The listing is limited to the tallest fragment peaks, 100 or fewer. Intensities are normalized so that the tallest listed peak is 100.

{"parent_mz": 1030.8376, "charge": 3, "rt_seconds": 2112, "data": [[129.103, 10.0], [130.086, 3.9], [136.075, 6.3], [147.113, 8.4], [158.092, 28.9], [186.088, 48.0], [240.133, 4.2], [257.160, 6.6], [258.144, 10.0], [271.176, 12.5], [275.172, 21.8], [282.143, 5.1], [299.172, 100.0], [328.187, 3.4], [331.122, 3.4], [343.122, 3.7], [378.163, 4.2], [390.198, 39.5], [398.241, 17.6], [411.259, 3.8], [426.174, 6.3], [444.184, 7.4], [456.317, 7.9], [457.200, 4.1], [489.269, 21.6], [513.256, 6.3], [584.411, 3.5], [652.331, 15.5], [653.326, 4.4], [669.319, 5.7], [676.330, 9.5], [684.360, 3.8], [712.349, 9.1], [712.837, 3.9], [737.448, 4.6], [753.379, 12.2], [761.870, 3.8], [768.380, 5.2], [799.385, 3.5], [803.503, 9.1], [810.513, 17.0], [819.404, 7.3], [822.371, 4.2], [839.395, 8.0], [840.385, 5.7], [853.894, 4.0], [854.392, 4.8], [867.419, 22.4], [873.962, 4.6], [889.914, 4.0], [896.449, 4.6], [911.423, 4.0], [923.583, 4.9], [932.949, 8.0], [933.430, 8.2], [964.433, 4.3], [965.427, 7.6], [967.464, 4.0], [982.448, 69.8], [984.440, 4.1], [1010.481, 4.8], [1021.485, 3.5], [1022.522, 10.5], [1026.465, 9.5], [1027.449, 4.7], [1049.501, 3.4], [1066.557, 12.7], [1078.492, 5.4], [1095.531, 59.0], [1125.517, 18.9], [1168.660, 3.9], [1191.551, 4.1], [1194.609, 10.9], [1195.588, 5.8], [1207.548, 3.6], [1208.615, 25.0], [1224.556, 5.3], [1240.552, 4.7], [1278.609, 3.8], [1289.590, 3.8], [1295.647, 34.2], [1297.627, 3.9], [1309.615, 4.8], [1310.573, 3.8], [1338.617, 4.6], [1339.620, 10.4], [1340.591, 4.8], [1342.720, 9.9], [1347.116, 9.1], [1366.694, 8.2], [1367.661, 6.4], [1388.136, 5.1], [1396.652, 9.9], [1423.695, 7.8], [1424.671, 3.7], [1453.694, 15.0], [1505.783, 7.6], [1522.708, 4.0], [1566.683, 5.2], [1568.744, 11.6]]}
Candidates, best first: {"NAIVDYYKVQNDVDSASLIDNTYVDQK": "99%"}
Modified residues: none
Elemental formula: C135H208N34O49
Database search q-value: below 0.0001
Protein match: FeS assembly protein SufD (Celly_1515, F0R9K7)
Species: Cellulophaga lytica
Observed mass: 3089.491 Da
Peak assignments: 129.103 [y1-H2O], 130.086 [y1-NH3], 136.075 [immonium Y], 147.113 [y1], 158.092 [a2], 186.088 [b2], 257.160 [y2-H2O], 258.144 [y2-NH3], 271.176 [a3], 275.172 [y2], 282.143 [b3-NH3], 299.172 [b3], 328.187 [int. IVD], 331.122 [int. DNT], 378.163 [int. VDY], 390.198 [y3], 398.241 [b4], 489.269 [y4], 652.331 [y5], 676.330 [b6], 712.349 [b12 2+], 753.379 [y6], 822.371 [b7-NH3], 839.395 [b7], 854.392 [b15-NH3 2+], 867.419 [y7], 889.914 [b16-NH3 2+], 933.430 [b17-NH3 2+], 964.433 [y8-H2O], 965.427 [y8-NH3], 982.448 [y8], 1066.557 [b9], 1095.531 [y9], 1194.609 [b10], 1208.615 [y10], 1295.647 [y11], 1338.617 [y23-NH3 2+], 1366.694 [y12], 1423.695 [b12], 1568.744 [y14]

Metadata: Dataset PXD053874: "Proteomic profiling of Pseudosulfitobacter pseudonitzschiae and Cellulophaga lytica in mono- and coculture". The study's record names Cellulophaga lytica and Pseudosulfitobacter pseudonitzschiae. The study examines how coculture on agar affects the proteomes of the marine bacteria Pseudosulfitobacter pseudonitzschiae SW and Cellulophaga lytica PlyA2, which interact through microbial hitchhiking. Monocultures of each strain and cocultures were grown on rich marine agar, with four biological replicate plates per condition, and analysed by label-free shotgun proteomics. Conditions of this sample: material: cells from agar colonies; medium: RMAR agar (1.2% agar). Enzyme: trypsin. Instrument = Orbitrap Exploris 480; fragmentation = HCD.